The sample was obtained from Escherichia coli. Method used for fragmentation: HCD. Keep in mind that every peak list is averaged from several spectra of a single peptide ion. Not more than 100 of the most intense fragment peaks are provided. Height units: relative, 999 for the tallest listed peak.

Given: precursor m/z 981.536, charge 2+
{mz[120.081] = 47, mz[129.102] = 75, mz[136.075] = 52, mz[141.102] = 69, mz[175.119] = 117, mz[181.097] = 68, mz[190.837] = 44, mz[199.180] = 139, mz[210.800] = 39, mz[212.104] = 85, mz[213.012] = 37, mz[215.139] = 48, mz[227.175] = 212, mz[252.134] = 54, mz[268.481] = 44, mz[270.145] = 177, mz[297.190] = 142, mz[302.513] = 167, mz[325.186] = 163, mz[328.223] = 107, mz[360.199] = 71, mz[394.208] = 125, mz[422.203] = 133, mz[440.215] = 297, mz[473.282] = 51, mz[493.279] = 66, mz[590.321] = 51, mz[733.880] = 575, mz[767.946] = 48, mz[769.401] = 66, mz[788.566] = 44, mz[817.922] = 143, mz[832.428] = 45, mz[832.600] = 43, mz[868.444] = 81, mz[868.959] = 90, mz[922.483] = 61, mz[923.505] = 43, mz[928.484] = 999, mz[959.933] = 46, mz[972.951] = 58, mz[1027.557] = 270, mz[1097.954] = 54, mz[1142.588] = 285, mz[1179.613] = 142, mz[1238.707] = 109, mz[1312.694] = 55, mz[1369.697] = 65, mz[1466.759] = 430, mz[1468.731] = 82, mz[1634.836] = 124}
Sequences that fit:
  ILTPAPGGIDVPTQELGQR, 99%
Modifications: none
Calculated monoisotopic mass: 1961.0582 Da
Marked peaks: 175.119 -> y1 +R; 360.199 -> y3 +GQ; 473.282 -> y4 +L; 928.484 -> y8; 1027.557 -> y9 +V; 1142.588 -> y10 +D; 1312.694 -> y12 +GI; 1369.697 -> y13 +G; 1466.759 -> y14 +P; 733.880 -> y14(2+); 769.401 -> y15(2+) +A; 1634.836 -> y16 +P; 817.922 -> y16(2+); 868.444 -> y17(2+) +T; 227.175 -> b2 +IL; 328.223 -> b3 +T; 199.180 -> a2; 212.104 -> internal PGG; 215.139 -> internal LT; 252.134 -> internal TPA-H2O; 270.145 -> internal TPA; 325.186 -> internal PGGI; 440.215 -> internal PGGID; 493.279 -> internal PAPGGI; 868.959 -> y17(2+) 13C